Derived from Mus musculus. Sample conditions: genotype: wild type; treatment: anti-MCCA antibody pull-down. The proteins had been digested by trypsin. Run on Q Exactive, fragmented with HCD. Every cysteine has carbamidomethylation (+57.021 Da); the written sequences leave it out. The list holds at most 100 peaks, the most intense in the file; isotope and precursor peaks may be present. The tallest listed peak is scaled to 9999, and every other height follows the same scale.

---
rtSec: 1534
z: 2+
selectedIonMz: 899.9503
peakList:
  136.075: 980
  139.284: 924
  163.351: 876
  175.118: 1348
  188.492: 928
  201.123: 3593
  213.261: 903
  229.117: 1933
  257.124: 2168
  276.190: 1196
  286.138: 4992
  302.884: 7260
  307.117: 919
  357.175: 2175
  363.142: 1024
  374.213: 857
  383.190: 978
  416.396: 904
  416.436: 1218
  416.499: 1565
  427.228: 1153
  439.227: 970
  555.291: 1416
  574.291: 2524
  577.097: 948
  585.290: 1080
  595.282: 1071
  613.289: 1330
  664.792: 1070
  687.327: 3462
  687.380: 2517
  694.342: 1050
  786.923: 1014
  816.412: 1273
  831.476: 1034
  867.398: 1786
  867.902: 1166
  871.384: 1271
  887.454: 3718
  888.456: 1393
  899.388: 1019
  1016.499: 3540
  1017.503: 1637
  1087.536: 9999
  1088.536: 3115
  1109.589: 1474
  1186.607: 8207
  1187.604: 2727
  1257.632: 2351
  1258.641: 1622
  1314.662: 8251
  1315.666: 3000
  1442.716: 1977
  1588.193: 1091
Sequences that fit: {"DLGAQGAVAEAELAEAQR": 0.99}
Calculated mass: 1797.8857 Da
Precursor error: +0.2 ppm
Matched intensity: 67%
Observed mass: 1797.886 Da
Order taken from the database: D1-L2, A14-E15, A16-Q17
Assignments:
| m/z | ion |
|---|---|
| 175.118 | y1+ |
| 374.213 | y3+ |
| 574.291 | y5+ |
| 687.380 | y6+ |
| 816.412 | y7+ |
| 887.454 | y8+ |
| 1016.499 | y9+ |
| 1087.536 | y10+ |
| 1186.607 | y11+ |
| 1257.632 | y12+ |
| 1314.662 | y13+ |
| 1442.716 | y14+ |
| 229.117 | b2+ |
| 286.138 | b3+ |
| 357.175 | b4+ |
| 613.289 | b7+ |
| 585.290 | y11-NH3++ |
| 595.282 | b7-H2O+ |
| 694.342 | b8-H2O+ |
| 201.123 | a2+ |
| 257.124 | int. GAQ |
| 888.456 | y8+ isotope |
| 1017.503 | y9+ isotope |
| 1088.536 | y10+ isotope |
| 1187.604 | y11+ isotope |
| 1258.641 | y12+ isotope |
| 1315.666 | y13+ isotope |